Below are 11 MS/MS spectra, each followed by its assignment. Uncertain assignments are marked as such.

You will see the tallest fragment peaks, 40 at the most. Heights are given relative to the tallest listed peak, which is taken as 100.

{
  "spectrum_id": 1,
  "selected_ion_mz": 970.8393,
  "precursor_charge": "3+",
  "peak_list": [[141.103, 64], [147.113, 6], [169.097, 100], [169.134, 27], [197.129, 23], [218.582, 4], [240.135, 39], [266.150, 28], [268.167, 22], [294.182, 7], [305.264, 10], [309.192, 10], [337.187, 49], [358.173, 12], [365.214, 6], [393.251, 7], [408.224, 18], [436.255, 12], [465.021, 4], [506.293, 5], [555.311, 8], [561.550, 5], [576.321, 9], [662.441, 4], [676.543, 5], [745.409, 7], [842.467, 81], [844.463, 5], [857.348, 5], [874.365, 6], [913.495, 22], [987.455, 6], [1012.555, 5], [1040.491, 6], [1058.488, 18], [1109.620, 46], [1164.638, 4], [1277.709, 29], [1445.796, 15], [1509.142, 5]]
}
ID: TANALC[+57.0215]DGALAPAAPAPAPAPVAPPVVSSEK - 0.90
Fragment assignments:
147.113	y1
240.135	internal APA
266.150	internal PAP
268.167	internal APV
294.182	internal PPV
337.187	internal PAAP
358.173	b4
393.251	internal PPVV
408.224	internal PAAPA
436.255	internal PAPVA
555.311	y11 2+
745.409	y7
842.467	y8
857.348	b9-NH3
874.365	b9
913.495	y9
987.455	b10
1012.555	y10
1040.491	b11-H2O
1058.488	b11
1109.620	y11
1277.709	y13
1445.796	y15

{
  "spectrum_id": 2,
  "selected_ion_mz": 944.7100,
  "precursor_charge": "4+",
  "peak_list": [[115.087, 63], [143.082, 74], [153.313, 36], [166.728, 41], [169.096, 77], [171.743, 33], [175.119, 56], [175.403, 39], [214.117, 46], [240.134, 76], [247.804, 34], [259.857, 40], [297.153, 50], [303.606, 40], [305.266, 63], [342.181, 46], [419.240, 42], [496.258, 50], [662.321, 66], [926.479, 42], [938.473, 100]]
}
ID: AAAGTAAAAGAAAAVTPN[+0.9840]GEKWQC[+57.0215]ELGNNLYIAGDMLR - 0.40; alternatively AAAGTAAAAGAAAAVTPNGEKWQC[+57.0215]ELGN[+0.9840]NLYIAGDMLR - 0.10; alternatively AAAGTAAAAGAAAAVTPNGEKWQC[+57.0215]ELGNN[+0.9840]LYIAGDMLR - 0.05; alternatively none of these - 0.45
Fragment assignments, assuming the first:
115.087	a2
143.082	b2
175.119	y1
214.117	b3
419.240	y3
496.258	b7-H2O
662.321	y6
926.479	b13
938.473	y8

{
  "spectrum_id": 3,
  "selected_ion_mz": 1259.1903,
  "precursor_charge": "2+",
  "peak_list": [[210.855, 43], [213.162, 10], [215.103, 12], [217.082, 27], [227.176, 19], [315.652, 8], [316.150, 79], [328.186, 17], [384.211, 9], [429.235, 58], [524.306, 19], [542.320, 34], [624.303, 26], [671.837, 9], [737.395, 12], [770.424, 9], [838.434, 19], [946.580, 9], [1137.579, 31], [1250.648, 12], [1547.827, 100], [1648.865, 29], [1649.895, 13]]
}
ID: TDVLLLDVTPLSLGIETLGGVM[+31.9898]TK - 0.85; alternatively none of these - 0.15
Fragment assignments:
213.162	internal VL
215.103	internal DV
217.082	b2
227.176	internal LL
316.150	b3
328.186	internal DVL
429.235	b4
524.306	b5-H2O
542.320	b5
624.303	y6
737.395	y7
770.424	b7
838.434	y8
1137.579	y11
1250.648	y12
1547.827	y15
1648.865	y16

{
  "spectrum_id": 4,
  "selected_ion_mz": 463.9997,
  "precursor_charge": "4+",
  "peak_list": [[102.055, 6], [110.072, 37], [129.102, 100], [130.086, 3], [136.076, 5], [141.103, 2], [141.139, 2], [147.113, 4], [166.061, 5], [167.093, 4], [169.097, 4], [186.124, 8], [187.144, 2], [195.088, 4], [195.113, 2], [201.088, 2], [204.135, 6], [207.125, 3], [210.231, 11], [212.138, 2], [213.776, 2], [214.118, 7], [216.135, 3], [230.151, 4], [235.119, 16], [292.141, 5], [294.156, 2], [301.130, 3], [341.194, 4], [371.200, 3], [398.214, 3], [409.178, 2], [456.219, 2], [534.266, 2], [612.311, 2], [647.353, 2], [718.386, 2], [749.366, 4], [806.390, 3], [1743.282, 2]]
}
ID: TKPHVNVGTIGHVDH[+57.0215]GK - 0.15; alternatively TKPHVNVGTIGH[+57.0215]VDHGK - 0.10; alternatively TKPHVNVGTIGHVD[+57.0215]HGK - 0.10; alternatively none of these - 0.65
Fragment assignments, assuming the first:
110.072	immonium H
129.102	y1-H2O
130.086	y1-NH3
147.113	y1
186.124	y2-H2O
204.135	y2
212.138	b2-H2O
230.151	b2
294.156	internal GHV
398.214	y3
612.311	y5
749.366	y6
806.390	y7

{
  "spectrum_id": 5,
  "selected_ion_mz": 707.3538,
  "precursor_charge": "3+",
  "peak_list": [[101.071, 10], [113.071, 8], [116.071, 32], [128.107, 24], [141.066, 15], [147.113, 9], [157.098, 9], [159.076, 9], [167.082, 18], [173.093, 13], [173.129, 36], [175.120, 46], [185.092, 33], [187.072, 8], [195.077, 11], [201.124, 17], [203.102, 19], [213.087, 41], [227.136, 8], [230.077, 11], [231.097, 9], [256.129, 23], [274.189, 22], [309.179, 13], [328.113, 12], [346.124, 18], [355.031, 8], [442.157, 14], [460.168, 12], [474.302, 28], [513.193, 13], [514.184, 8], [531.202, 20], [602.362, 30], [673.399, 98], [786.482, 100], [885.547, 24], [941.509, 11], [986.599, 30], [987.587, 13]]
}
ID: [+42.0106]-TSDNAGDGTTTATVLAQSIVR - 0.85; alternatively none of these - 0.15
Fragment assignments:
101.071	immonium Q
116.071	a1
141.066	internal GT-H2O
159.076	internal GT
173.093	internal TA
173.129	internal TV-CO
175.120	y1
201.124	internal TV
203.102	a2
213.087	b2-H2O
230.077	internal DN
231.097	b2
274.189	y2
328.113	b3-H2O
346.124	b3
442.157	b4-H2O
460.168	b4
474.302	y4
513.193	b5-H2O
514.184	b5-NH3
531.202	b5
602.362	y5
673.399	y6
786.482	y7
885.547	y8
986.599	y9

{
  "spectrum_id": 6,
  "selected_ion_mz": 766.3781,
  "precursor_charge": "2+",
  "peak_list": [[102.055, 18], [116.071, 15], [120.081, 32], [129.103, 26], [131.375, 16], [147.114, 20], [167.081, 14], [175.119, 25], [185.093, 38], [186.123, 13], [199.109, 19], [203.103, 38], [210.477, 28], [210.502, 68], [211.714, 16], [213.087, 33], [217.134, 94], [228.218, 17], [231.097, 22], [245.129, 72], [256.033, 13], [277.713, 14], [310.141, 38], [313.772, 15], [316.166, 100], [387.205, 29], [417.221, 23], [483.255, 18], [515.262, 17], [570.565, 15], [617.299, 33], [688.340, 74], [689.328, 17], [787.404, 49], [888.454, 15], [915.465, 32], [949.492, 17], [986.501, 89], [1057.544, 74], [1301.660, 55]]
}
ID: [+42.0106]-STPFAAQVAAENAGR - 0.85; alternatively none of these - 0.15
Fragment assignments:
102.055	a1
120.081	immonium F
175.119	y1
199.109	internal TP
203.103	a2
213.087	b2-H2O
217.134	internal PF-CO
231.097	b2
245.129	internal PF
310.141	b3-H2O
316.166	internal PFA
387.205	internal PFAA
417.221	y4
515.262	internal PFAAQ
617.299	b6
688.340	y7
787.404	y8
915.465	b9
986.501	b10
1057.544	y11
1301.660	y13

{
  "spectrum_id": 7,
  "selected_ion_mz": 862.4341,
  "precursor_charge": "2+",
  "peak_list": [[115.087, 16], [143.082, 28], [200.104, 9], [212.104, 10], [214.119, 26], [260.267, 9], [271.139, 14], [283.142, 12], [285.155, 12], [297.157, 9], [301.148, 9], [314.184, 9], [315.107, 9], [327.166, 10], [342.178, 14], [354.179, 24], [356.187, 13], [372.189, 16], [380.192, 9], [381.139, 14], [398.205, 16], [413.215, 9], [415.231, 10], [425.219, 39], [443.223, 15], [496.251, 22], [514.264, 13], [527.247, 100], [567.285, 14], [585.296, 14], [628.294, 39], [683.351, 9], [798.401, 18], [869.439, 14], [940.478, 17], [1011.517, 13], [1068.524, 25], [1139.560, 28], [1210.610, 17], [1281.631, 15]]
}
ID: AAAGTAAAAGAAAAVTPN[-17.0265]GEK - 0.70; alternatively none of these - 0.30
Fragment assignments:
115.087	a2
143.082	b2
200.104	internal AAG
214.119	b3
271.139	b4
285.155	internal AAAA
354.179	b5-H2O
372.189	b5
381.139	internal PN[-17.0265]GE
415.231	a6
425.219	b6-H2O
443.223	b6
496.251	b7-H2O
514.264	b7
527.247	y5
567.285	b8-H2O
585.296	b8
628.294	y6
798.401	y8
869.439	y9
940.478	y10
1011.517	y11
1068.524	y12
1139.560	y13
1210.610	y14
1281.631	y15

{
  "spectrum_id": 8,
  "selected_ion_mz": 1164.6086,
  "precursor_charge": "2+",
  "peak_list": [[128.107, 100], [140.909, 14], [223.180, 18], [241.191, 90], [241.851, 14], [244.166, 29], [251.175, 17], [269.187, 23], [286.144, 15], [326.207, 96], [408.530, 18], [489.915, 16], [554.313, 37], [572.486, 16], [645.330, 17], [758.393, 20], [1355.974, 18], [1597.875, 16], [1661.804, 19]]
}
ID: [+42.0106]-IIGIDLGTTNSC[+57.0215]VAILEGNTPK - 0.40; alternatively none of these - 0.60
Fragment assignments:
128.107	a1
241.191	a2
244.166	y2
251.175	b2-H2O
269.187	b2
326.207	b3
554.313	b5
645.330	y6
758.393	y7
1661.804	y16

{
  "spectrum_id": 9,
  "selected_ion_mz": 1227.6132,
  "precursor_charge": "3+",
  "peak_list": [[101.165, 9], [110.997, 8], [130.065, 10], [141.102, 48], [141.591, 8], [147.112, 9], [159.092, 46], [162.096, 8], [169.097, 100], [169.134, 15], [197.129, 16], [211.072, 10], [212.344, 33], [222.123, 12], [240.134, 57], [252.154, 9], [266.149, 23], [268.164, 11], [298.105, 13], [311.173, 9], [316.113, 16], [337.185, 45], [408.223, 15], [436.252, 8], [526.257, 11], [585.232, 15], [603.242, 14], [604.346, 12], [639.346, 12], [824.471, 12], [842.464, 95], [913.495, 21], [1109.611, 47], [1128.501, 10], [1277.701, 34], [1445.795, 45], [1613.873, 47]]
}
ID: [+26.0157]-DSSWTPATANALC[+57.0215]DGALAPAAPAPAPAPVAPPVVSSEK - 0.35; alternatively none of these - 0.65
Fragment assignments:
141.102	internal PA-CO
147.112	y1
159.092	immonium W
169.097	internal PA
169.134	internal PV-CO
197.129	internal PV
211.072	b2-H2O
240.134	internal APA
266.149	internal PAP
268.164	internal APV
298.105	b3-H2O
316.113	b3
337.185	internal PAAP
408.223	internal PAAPA
436.252	internal PAPVA
526.257	internal PATANA
585.232	b5-H2O
603.242	b5
842.464	y8
913.495	y9
1109.611	y11
1128.501	b11
1277.701	y13
1445.795	y15
1613.873	y17

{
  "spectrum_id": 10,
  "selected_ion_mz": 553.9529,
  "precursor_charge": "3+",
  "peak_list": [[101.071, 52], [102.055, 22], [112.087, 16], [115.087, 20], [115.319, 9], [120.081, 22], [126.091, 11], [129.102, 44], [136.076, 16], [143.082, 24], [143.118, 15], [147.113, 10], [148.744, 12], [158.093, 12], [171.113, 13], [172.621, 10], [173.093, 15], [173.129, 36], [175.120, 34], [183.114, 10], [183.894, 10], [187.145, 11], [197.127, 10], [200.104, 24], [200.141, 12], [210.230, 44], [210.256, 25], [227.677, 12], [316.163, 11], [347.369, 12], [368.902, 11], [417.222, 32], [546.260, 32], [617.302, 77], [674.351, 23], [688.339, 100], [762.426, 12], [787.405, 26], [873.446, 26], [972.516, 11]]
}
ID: [+42.0106]-KSTPFAAQVAAENAGR - 0.30; alternatively none of these - 0.70
Fragment assignments:
101.071	immonium Q
102.055	immonium E
112.087	immonium R-NH3
115.087	internal AA-CO
120.081	immonium F
143.082	internal AA
143.118	a1
158.093	y1-NH3
171.113	b1
175.120	y1
200.104	internal AQ
316.163	internal PFA
417.222	y4
546.260	y5
617.302	y6
674.351	b6
688.339	y7
787.405	y8
873.446	b8
972.516	b9

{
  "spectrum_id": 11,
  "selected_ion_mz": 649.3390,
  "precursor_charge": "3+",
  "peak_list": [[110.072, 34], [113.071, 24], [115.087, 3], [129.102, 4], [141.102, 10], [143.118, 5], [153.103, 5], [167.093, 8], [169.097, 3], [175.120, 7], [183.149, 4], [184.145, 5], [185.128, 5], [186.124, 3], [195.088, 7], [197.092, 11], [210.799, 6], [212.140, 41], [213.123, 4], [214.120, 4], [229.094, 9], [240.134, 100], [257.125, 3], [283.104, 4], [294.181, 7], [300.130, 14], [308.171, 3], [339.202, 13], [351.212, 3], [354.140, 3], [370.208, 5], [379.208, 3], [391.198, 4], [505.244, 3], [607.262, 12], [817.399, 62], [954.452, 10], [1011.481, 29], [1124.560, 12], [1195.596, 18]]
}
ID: [+26.0157]-VNVNGGAIAIGHPIGASGC[+57.0215]R - 0.40; alternatively none of these - 0.60
Fragment assignments:
110.072	immonium H
167.093	internal GH-CO
175.120	y1
185.128	internal AI
186.124	internal NV-CO
195.088	internal GH
212.140	a2
214.120	internal NV
229.094	internal NGG
240.134	b2
300.130	internal NGGA
308.171	internal IGH
339.202	b3
379.208	internal AIGH
607.262	y6
817.399	y8
954.452	y9
1011.481	y10
1124.560	y11
1195.596	y12

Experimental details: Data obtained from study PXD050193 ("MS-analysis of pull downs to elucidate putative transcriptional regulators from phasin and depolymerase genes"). The sample under study is from Cupriavidus necator H16. Digestion protease: trypsin. The instrument was Q Exactive HF. Fragments with a clear isotope pattern were recalculated as singly charged ions.